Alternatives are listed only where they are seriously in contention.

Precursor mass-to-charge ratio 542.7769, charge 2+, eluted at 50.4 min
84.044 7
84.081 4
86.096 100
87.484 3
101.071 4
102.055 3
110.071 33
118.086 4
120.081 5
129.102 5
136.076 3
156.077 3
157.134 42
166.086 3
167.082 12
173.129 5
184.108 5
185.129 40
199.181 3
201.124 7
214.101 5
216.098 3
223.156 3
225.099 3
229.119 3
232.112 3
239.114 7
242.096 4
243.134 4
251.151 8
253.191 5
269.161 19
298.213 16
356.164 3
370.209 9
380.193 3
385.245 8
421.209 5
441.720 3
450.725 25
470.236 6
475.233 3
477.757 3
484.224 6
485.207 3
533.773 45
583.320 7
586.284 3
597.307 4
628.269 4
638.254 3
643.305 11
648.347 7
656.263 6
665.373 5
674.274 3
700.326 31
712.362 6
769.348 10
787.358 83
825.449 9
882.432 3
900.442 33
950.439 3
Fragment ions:
84.044 → E-H2O immonium
86.096 → L/I immonium
101.071 → a1
102.055 → E immonium
110.071 → H immonium
118.086 → y1
229.119 → y2-NH3
232.112 → a2
242.096 → b2-H2O
356.164 → b3-NH3
380.193 → internal-EIH
470.236 → y4
475.233 → b8-H2O++
484.224 → b4-H2O
485.207 → b4-NH3
533.773 → p-H2O++
583.320 → y5
597.307 → b5-H2O
712.362 → y6
825.449 → y7
950.439 → b8-NH3
Candidate: QMLEIHSQV - 99%
Modified residues: none; Calculated mass: 1083.5383 Da; Bonds covered: 5 of 8; Protein match: Spermatogenesis-associated protein 2 (SPATA2, Q9UM82); Residues: 175-183; Order taken from the database: Q1-M2, H6-Q8
Likely co-fragmented peptide: ALISGGTDTHL (2+, m/z 542.79): b2 185.129, y2 269.161, b3 298.213, y3 370.209, b4 385.245, y5 586.284, y6 643.305, y7 700.326, y8 787.358, y9 900.442

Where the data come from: The material is from Homo sapiens. The peptides were not produced by a protease digestion step. Tandem mass spectra were obtained on Orbitrap Fusion by means of HCD fragmentation.